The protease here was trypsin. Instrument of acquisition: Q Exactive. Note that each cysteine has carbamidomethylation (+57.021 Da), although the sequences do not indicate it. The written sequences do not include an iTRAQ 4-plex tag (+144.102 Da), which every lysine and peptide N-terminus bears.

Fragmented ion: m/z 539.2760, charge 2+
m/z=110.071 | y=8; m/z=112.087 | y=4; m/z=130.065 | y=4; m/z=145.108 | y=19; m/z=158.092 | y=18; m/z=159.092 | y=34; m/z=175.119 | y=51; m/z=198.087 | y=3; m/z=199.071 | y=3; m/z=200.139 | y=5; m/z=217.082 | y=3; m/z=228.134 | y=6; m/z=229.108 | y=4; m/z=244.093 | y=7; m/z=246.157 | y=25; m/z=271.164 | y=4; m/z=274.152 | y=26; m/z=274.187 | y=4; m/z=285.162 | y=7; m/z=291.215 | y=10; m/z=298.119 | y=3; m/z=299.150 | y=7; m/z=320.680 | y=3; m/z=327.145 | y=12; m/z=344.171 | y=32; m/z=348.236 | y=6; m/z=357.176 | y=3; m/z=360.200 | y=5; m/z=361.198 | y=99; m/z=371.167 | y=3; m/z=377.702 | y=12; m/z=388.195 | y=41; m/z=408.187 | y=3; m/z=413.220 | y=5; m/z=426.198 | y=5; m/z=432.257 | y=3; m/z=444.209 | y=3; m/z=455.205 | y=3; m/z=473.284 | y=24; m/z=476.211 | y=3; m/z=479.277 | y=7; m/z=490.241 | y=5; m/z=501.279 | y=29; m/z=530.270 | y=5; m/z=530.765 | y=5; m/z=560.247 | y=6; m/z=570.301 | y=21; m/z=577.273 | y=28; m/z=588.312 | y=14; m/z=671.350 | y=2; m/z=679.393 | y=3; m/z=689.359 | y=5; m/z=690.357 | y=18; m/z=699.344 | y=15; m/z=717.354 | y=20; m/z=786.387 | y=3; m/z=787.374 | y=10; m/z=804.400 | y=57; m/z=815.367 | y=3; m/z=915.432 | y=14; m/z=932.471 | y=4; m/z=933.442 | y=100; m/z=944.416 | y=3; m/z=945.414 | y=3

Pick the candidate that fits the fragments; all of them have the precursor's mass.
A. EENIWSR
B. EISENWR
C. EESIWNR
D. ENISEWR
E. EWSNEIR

The answer is D. For the b and y ions, the match counts are 3 for A, 5 for B, 3 for C, 11 for D and 3 for E.

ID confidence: 0.99
Ion assignments: y2 361.198, y6 804.400, y1 175.119, b2 388.195, Imm-W 159.092, y2-NH3 344.171, b3 501.279, y4 577.273, b1 274.152, a1 246.157, a3 473.284, b4-H2O 570.301, b5 717.354, cleaved tag 145.108, y5 690.357, y1-NH3 158.092, b5-H2O 699.344, b4 588.312, y6-NH3 787.374, y4-NH3 560.247, int(NI) 228.134, precursor-H2O^2 530.270, a5 689.359, precursor-NH3^2 530.765, y3 490.241, int(NI-CO) 200.139, a2 360.200, Imm-R-NH3 112.087, int(SE) 217.082, y6-H2O 786.387, int(NISE) 444.209, int(SE-H2O) 199.071, b2-NH3 371.167